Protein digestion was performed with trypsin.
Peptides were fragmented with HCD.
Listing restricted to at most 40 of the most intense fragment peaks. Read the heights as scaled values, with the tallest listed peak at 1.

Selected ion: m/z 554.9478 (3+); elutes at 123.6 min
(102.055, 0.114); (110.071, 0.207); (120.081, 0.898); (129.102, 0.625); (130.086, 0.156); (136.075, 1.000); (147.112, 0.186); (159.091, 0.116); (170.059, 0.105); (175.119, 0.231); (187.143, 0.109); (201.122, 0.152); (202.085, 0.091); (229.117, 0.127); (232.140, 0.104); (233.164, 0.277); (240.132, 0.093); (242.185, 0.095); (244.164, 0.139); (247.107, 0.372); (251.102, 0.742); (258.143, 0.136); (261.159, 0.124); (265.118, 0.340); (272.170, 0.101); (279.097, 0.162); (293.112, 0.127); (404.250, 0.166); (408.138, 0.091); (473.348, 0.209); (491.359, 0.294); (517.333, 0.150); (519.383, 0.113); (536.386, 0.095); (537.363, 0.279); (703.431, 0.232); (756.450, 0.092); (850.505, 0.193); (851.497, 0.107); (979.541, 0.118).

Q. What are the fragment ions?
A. y1+ +K 147.112 | y3+ +KE 404.250 | y4+ +L 517.333 | y6+ +SV 703.431 | y7+ +F 850.505 | y8+ +E 979.541 | b2+ +EY 293.112 | y1-H2O+ 129.102 | y1-NH3+ 130.086 | y2-H2O+ 258.143 | a1+ 102.055 | a2+ 265.118 | int ID-CO 201.122 | int ID 229.117 | int LK 242.185 | int DY-CO 251.102 | int DY 279.097 | int DYE 408.138 | Imm-F 120.081 | Imm-Y 136.075

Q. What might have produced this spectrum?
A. EYIDYEFSVLKEK (secure)

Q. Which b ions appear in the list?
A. b2.

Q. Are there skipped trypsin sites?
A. Yes, 1: after K11.

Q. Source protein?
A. 5'-3' exoribonuclease 1 (XRN1, Q8IZH2), residues 256 to 268.

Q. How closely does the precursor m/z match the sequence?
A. Theory gives m/z 554.9469; the error is then +1.6 ppm.